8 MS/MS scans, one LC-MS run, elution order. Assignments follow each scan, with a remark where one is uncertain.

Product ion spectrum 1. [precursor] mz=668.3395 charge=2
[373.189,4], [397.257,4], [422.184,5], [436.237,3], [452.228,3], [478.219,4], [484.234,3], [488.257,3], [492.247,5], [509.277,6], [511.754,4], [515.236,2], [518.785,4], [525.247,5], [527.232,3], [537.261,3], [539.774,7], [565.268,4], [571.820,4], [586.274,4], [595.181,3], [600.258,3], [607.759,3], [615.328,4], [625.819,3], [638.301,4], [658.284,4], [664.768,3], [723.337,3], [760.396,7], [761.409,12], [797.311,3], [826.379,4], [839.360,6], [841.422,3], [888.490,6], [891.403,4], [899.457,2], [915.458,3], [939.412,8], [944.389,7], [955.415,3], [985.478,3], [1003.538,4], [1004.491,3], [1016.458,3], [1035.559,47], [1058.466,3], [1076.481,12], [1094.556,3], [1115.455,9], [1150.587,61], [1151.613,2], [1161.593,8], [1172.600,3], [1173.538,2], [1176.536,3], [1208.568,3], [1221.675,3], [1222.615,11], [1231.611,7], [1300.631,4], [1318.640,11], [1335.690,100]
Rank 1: NAN(deam)FKFTDHLK, 0.98
Order not fixed by the main ion series: N1-A2, T7-D8, L10-K11
Fragment matches: 397.257 is y_3; 760.396 is y_6; 888.490 is y_7; 1035.559 is y_8; 1150.587 is y_9; 723.337 is b_6; 939.412 is b_8; 1076.481 is b_9; 436.237 is y_7-NH3²⁺; 509.277 is y_8-H2O²⁺; 1058.466 is b_9-H2O; 586.274 is b_10-H2O²⁺; 492.247 is internal KFTD

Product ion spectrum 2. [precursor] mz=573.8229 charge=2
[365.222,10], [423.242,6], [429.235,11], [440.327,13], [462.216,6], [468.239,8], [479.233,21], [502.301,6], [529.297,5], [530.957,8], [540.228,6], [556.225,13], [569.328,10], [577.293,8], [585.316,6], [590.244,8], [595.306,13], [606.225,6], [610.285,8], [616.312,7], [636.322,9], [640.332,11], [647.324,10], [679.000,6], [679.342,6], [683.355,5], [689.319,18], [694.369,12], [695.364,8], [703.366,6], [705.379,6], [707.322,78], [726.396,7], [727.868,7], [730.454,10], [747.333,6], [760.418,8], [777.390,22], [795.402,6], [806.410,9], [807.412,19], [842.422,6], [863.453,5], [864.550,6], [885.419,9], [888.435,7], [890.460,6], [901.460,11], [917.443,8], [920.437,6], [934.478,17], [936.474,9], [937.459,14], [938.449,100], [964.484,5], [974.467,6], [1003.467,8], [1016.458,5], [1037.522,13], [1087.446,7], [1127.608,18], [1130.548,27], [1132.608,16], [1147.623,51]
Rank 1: VIKVPMMNSK, 0.40 / something unlisted, 0.60
Fragment matches: 479.233 is y_4; 707.322 is y_6; 934.478 is y_8; 440.327 is b_4; 689.319 is y_6-H2O; 917.443 is y_8-NH3

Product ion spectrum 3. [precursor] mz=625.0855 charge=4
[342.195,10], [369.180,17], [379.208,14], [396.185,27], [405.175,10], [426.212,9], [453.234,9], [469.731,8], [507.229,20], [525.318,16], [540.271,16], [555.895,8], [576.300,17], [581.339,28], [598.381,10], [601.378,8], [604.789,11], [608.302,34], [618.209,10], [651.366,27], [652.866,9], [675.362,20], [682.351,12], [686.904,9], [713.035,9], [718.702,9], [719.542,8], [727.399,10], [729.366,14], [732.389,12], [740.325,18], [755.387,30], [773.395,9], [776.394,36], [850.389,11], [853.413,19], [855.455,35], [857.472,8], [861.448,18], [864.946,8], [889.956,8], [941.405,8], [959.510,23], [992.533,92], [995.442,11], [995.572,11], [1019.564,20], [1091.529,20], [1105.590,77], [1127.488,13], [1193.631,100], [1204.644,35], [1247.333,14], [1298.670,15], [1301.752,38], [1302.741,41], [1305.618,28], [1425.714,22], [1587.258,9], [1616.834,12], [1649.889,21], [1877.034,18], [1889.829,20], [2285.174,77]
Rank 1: unassigned

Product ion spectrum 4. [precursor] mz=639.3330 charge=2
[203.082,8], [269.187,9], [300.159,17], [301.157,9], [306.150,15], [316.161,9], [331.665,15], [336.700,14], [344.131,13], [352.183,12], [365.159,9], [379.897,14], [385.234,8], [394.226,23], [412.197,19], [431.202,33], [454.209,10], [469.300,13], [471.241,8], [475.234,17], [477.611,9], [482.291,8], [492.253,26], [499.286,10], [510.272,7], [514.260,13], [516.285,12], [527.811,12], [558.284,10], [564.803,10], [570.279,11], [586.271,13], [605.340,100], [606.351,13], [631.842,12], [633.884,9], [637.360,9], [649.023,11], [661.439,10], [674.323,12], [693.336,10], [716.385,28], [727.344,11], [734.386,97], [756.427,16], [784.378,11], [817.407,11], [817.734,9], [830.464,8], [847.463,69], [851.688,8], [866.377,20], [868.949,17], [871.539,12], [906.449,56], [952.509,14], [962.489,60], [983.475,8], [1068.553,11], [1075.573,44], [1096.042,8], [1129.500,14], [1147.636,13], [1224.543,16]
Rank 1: MALDIEIAT(-h2o)YR, 0.85 / something unlisted, 0.15
Order not fixed by the main ion series: M1-A2, A8-R11
Fragment matches: 492.253 is y_4; 605.340 is y_5; 734.386 is y_6; 847.463 is y_7; 962.489 is y_8; 1075.573 is y_9; 203.082 is b_2; 431.202 is b_4; 475.234 is y_4-NH3; 564.803 is y_10-H2O²⁺; 471.241 is internal LDIE

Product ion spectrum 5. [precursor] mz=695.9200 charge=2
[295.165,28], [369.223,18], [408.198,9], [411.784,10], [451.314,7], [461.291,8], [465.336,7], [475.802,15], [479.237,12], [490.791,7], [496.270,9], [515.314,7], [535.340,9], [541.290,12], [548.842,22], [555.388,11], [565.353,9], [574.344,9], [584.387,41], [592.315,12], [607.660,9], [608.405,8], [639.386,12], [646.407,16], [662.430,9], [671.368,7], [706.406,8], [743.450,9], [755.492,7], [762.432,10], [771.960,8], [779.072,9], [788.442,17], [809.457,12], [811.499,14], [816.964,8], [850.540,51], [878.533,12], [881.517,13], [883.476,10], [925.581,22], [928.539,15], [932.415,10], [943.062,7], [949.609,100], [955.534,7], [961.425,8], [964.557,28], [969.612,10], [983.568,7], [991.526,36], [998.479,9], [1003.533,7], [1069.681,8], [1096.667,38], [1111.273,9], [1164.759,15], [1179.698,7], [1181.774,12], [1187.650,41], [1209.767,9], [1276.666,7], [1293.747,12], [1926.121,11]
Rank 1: VLEKLPGLVFLY, 0.50 / something unlisted, 0.50
Fragment matches: 295.165 is y_2; 850.540 is b_8; 949.609 is b_9; 1096.667 is b_10; 548.842 is b_10²⁺; 1209.767 is b_11; 662.430 is b_6-H2O; 1181.774 is a_11

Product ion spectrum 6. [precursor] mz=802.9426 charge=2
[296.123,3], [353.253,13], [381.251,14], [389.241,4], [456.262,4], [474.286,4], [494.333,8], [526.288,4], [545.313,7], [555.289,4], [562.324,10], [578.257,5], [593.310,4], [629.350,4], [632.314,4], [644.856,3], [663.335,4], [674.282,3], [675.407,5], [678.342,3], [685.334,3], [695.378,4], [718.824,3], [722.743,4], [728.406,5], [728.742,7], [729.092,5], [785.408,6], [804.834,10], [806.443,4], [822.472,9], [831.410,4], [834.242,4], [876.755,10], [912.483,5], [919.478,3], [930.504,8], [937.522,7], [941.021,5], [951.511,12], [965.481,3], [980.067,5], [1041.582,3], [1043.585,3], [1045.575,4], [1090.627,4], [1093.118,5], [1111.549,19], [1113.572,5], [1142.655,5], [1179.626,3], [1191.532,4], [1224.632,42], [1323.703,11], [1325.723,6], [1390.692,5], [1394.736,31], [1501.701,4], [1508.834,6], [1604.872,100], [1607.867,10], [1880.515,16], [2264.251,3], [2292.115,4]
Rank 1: PLAVLC(cam)EFISQSIK, 0.99
Order not fixed by the main ion series: P1-L2, S10-K14
Fragment matches: 562.324 is y_5; 675.407 is y_6; 822.472 is y_7; 951.511 is y_8; 1111.549 is y_9; 1224.632 is y_10; 1323.703 is y_11; 1394.736 is y_12; 381.251 is b_4; 494.333 is b_5; 353.253 is a_4; 1604.872 is precursor

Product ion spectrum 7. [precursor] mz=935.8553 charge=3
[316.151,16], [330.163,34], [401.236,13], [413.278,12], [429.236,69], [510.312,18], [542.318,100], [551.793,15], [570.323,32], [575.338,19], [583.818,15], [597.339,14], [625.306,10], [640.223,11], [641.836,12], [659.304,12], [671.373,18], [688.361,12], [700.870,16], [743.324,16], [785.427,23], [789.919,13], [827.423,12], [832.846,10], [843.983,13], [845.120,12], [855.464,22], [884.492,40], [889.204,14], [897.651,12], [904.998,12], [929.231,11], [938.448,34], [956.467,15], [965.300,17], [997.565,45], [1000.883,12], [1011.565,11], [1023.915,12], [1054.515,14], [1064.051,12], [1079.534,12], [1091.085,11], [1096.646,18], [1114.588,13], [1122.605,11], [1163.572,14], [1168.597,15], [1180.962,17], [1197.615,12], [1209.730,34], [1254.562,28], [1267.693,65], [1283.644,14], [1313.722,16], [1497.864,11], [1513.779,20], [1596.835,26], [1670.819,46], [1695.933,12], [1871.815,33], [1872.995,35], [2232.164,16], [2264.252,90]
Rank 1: ITDVIPSEAIN(deam)ELTVLVLVNTIYFK, 0.80 / something unlisted, 0.20
Fragment matches: 570.323 is y_4; 671.373 is y_5; 785.427 is y_6; 884.492 is y_7; 997.565 is y_8; 1096.646 is y_9; 1209.730 is y_10; 2264.252 is y_20; 330.163 is b_3; 429.236 is b_4; 542.318 is b_5; 1283.644 is b_12; 1596.835 is b_15; 316.151 is internal TDV; 413.278 is internal TVLV

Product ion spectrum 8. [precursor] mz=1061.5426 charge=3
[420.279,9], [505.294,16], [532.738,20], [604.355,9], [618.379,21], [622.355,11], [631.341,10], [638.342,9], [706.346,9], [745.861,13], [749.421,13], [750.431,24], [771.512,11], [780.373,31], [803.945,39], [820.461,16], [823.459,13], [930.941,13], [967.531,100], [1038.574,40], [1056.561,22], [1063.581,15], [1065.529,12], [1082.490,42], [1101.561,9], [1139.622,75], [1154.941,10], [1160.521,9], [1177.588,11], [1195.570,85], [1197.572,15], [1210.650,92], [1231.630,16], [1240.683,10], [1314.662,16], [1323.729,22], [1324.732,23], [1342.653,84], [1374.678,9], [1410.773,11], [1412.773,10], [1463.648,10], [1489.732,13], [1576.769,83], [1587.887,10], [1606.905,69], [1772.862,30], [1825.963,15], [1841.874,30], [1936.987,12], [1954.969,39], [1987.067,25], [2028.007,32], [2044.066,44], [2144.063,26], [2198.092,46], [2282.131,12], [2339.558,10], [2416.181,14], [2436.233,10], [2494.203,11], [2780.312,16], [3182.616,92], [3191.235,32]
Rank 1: Q(deam)LAHQSNSTNIFFSPVSIATAFAMLSLGTK, 0.50 / QLAHQSN(deam)STNIFFSPVSIATAFAMLSLGTK, 0.25 / QLAHQSNSTN(deam)IFFSPVSIATAFAMLSLGTK, 0.15 / QLAHQ(deam)SNSTNIFFSPVSIATAFAMLSLGTK, 0.05
Fragment matches under the best match: 505.294 is y_5; 618.379 is y_6; 749.421 is y_7; 820.461 is y_8; 967.531 is y_9; 1038.574 is y_10; 1139.622 is y_11; 1210.650 is y_12; 1323.729 is y_13; 1410.773 is y_14; 1606.905 is y_16; 803.945 is y_16²⁺; 780.373 is b_7; 1082.490 is b_10; 1195.570 is b_11; 1342.653 is b_12; 1489.732 is b_13; 1576.769 is b_14; 1772.862 is b_16; 532.738 is b_10-H2O²⁺; 1841.874 is b_17-H2O; 1954.969 is b_18-H2O; 2198.092 is b_21-H2O; 2416.181 is b_23-H2O; 1374.678 is b_26-NH3²⁺; 3182.616 is precursor; 1324.732 is y_13 13C

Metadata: The sample material stems from Homo sapiens. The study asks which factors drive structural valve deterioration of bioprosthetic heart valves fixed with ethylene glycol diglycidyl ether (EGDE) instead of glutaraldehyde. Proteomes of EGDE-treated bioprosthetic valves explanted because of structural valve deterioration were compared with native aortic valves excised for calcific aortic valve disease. The proteins had been digested by trypsin. The peptides were measured on maXis.